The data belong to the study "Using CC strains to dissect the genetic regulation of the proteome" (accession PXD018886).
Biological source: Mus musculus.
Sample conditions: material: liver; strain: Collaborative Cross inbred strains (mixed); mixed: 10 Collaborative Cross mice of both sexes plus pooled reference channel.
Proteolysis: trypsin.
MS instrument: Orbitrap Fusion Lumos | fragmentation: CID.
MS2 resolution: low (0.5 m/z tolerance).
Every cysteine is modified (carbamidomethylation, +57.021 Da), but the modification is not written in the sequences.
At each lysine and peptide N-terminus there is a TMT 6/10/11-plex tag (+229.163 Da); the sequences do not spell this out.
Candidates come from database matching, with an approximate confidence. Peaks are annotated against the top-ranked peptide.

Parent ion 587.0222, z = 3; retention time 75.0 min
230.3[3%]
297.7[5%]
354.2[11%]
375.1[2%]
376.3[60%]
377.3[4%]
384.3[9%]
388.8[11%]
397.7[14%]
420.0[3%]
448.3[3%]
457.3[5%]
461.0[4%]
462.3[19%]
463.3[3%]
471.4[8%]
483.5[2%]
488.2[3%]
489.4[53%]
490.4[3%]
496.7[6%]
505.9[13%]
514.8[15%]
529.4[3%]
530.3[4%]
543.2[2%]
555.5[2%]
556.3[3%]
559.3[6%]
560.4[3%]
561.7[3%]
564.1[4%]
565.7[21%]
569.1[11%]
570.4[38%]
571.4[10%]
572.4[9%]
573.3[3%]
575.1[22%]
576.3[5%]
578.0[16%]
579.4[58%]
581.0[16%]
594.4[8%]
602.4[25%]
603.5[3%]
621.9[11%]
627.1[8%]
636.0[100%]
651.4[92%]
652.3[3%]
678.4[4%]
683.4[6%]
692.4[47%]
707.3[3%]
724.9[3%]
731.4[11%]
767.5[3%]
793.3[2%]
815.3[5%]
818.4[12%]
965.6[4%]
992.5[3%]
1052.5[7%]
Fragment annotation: {"376.3": "y(1) +K", "489.4": "y(2) +L", "602.4": "y(3) +L", "731.4": "y(4) +E", "818.4": "y(5) +S", "965.6": "y(6) +F", "483.5": "y(6)^2", "457.3": "b(2) +LN", "594.4": "b(3) +H", "297.7": "b(3)^2", "707.3": "b(4) +L", "354.2": "b(4)^2", "397.7": "b(5)^2 +S", "514.8": "b(7)^2 +FS", "579.4": "b(8)^2 +E", "636.0": "b(9)^2 +L", "692.4": "b(10)^2 +L", "388.8": "b(5)-18^2", "462.3": "b(6)-18^2", "505.9": "b(7)-18^2", "570.4": "b(8)-18^2", "581.0": "parent-18^3", "377.3": "y(1) iso1", "490.4": "y(2) iso1", "603.5": "y(3) iso1"}
Assignment: LNHLSFSELLK 99%
Modified residues: only the fixed ones | Theoretical neutral mass: 1758.0446 Da | Mass error: +0.1 ppm | Bond coverage: 9 of 10 | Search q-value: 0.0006 | Protein: Trafficking protein particle complex 8 (Trappc8, A0A286YCX6) | Location: 34-44 | Taxon: Mus musculus | Order not fixed by the main ion series: L1-N2